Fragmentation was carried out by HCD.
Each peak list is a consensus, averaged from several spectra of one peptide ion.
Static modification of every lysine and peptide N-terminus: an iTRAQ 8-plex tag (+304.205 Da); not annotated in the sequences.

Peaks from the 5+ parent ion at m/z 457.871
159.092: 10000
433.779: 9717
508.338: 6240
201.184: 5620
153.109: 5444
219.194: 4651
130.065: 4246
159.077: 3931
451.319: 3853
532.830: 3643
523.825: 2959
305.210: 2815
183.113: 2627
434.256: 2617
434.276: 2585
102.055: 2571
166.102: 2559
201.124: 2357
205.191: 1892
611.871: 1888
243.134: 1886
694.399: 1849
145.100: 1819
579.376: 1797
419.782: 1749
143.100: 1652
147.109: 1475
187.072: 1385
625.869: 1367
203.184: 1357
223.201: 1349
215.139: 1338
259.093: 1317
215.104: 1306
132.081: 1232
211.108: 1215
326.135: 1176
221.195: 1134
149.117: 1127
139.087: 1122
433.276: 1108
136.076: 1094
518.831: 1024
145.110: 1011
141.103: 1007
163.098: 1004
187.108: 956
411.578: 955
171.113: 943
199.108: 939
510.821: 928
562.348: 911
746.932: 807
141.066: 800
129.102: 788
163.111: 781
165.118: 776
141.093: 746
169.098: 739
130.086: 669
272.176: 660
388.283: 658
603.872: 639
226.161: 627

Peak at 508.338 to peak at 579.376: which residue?
Spacing 71.038 -> alanine (A), residue mass 71.037.

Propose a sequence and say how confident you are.
EKPTWLEVDAGK (99%)

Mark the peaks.
102.055 immonium E; 159.092 immonium W; 226.161 y1++; 305.210 tag ion; 433.779 b2++; 434.256 b1; 434.276 b2++ M+1; 451.319 y1; 508.338 y2; 523.825 b4-H2O++; 532.830 b4++; 562.348 y3-NH3; 579.376 y3; 625.869 b5++; 694.399 y4; 746.932 b7++

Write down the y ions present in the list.
y1, y2, y3 and y4.